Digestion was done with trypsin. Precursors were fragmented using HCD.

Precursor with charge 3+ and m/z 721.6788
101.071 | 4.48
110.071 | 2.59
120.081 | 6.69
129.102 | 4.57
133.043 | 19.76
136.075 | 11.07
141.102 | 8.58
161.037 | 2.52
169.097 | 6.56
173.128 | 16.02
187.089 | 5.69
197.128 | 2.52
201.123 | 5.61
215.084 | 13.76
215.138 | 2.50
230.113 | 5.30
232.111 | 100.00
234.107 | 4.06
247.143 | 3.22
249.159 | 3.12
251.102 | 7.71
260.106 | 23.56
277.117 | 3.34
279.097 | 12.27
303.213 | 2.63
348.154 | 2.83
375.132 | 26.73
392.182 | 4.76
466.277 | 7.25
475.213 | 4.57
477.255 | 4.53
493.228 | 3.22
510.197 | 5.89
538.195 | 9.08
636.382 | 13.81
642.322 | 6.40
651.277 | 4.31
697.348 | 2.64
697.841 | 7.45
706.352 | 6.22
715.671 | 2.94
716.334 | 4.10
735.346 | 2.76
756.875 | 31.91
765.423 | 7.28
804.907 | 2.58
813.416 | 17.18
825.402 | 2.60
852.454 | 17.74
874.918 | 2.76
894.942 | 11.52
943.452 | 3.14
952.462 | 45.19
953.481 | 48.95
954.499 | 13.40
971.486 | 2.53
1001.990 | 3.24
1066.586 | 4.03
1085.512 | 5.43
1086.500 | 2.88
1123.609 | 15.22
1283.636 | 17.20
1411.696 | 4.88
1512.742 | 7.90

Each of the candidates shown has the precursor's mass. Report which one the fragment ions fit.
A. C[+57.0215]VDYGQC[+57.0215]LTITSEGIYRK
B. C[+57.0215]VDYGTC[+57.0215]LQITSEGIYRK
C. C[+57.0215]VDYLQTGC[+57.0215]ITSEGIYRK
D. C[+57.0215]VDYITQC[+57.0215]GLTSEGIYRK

Best fit: D

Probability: 99%
Interpreted peaks: y2 +RK at 303.213, y3 +Y at 466.277, y5 +GI at 636.382, y6 +E at 765.423, y7 +S at 852.454, y8++ +T at 477.255, y9 +L at 1066.586, y10 +G at 1123.609, y11 +C[+57.0215] at 1283.636, y11++ at 642.322, y12 +Q at 1411.696, y12++ at 706.352, y13 +T at 1512.742, y13++ at 756.875, y14++ +I at 813.416, y15++ +Y at 894.942, y16++ +D at 952.462, y17++ +V at 1001.990, b2 +C[+57.0215]V at 260.106, b3 +D at 375.132, b4 +Y at 538.195, b5 +I at 651.277, y1-H2O at 129.102, y12-H2O++ at 697.348, y12-NH3++ at 697.841, y14-NH3++ at 804.907, y16-H2O++ at 943.452, a1 at 133.043, a2 at 232.111, a4 at 510.197, parent-H2O+++ at 715.671, internal IT-H2O at 197.128, internal IT at 215.138, internal TQ at 230.113, internal DY-CO at 251.102, internal DY at 279.097, internal DYI at 392.182, internal DYIT at 493.228, imm(Q) at 101.071, imm(Y) at 136.075